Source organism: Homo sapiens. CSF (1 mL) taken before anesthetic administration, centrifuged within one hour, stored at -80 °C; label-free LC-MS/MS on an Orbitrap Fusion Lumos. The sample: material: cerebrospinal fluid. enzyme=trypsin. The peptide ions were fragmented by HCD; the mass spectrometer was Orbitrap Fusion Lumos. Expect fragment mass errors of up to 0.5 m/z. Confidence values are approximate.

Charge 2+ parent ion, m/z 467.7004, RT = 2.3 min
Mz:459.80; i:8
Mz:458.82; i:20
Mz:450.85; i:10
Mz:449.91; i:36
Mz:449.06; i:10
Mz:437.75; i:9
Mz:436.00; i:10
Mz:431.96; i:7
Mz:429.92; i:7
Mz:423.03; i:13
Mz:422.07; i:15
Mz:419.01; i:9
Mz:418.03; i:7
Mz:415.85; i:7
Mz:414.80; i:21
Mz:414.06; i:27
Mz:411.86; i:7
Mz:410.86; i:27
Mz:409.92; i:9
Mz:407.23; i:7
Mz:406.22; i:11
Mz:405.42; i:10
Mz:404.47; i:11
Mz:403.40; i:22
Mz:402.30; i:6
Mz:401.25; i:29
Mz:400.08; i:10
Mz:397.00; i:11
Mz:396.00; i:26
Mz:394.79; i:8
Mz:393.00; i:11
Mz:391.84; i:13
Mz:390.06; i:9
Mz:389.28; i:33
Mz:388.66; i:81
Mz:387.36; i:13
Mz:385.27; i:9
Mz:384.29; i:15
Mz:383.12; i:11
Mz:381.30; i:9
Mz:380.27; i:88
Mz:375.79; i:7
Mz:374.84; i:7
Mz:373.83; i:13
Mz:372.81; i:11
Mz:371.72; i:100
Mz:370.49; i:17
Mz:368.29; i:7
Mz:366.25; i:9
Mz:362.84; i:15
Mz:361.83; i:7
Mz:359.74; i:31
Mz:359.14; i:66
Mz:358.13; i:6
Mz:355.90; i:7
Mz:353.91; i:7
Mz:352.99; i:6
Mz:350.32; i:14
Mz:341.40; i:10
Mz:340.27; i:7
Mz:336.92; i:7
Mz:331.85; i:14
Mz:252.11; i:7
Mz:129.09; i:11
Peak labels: none made
Match: unknown